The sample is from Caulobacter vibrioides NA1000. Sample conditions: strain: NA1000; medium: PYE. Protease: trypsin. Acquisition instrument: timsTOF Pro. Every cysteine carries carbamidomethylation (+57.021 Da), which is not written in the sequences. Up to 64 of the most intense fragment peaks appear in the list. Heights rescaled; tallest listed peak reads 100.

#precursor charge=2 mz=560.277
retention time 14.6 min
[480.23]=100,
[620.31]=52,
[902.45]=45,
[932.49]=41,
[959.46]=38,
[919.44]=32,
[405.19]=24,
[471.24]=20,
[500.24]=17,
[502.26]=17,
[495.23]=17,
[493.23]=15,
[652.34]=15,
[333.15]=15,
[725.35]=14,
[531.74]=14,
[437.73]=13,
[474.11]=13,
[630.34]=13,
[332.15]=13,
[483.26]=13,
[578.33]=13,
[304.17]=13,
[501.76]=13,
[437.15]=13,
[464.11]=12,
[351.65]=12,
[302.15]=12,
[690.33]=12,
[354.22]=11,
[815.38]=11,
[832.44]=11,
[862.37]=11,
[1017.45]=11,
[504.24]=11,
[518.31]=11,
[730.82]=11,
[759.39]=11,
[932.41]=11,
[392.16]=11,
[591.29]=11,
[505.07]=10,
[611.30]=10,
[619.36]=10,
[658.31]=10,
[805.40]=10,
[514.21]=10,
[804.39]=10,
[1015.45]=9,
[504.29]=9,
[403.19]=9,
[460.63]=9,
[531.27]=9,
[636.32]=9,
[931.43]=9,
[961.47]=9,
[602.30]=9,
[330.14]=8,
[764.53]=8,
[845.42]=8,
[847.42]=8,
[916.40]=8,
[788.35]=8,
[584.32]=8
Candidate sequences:
1. VTGHGPAPAGGGAA 99%
Intensity explained: 37% | Cleavages seen: 8 of 13 | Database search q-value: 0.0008 | Protein's organism: Caulobacter vibrioides | Peptide ends: one end was not made by the enzyme
Peaks accounted for: 332.15 y(5) | 403.19 y(6) | 500.24 y(7) | 725.35 y(10) | 919.44 y(12) | 620.31 b(7) | 845.42 b(10) | 902.45 b(11) | 959.46 b(12) | 480.23 b(12)++ | 531.27 b(6)-H2O | 602.30 b(7)-H2O | 471.24 b(12)-H2O++